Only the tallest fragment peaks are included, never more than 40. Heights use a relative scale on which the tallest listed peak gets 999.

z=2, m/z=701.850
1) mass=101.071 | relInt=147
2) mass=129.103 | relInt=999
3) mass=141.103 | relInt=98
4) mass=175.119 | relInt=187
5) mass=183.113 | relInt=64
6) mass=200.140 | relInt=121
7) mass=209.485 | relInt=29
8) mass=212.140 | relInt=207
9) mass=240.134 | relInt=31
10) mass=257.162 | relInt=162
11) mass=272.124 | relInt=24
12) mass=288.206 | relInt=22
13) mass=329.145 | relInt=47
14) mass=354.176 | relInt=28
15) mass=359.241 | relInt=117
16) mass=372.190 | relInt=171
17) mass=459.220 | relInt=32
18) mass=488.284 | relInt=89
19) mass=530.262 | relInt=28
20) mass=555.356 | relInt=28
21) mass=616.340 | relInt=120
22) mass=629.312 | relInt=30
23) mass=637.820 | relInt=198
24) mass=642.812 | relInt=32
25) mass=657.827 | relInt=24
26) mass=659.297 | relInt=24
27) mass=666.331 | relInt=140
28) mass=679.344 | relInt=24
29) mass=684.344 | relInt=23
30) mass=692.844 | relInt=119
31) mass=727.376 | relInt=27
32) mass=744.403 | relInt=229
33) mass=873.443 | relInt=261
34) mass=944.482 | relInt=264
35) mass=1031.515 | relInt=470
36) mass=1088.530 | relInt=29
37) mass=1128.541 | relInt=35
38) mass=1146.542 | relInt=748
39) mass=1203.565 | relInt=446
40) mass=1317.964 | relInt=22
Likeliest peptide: (+57.02)-AKDSAEQQEAIR
Match confidence: 50%
Other possibilities: AK(+57.02)DSAEQQEAIR, 15%; AKD(+57.02)SAEQQEAIR, 10%
Peak assignments (top candidate): y1 175.119, y2 288.206, y3 359.241, y4 488.284, y5 616.340, y6 744.403, y7 873.443, y8 944.482, y9 1031.515, y10 1146.542, y11(2+) 637.820, b2 257.162, b3 372.190, b4 459.220, b5 530.262, b6 659.297, y6-17 727.376, y10-18 1128.541, y11-17(2+) 629.312, b2-17 240.134, b3-18 354.176, a1 101.071, prec-18(2+) 692.844, internal AEQ 329.145

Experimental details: Sampled organism(s): Burkholderia sp. H5.7(2011). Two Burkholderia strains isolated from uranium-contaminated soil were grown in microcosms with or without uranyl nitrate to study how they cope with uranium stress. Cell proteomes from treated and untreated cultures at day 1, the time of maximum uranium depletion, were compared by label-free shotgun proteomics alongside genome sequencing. Experimental condition: strain: SRS-46; genome: SAMN08567954; material: cells; treatment: untreated (no uranium); dose: 0 µM uranium; time: 1 day; medium: 4 M medium with 0.04% yeast extract. Cleavage enzyme: trypsin. What were the spectra measured on? Q Exactive.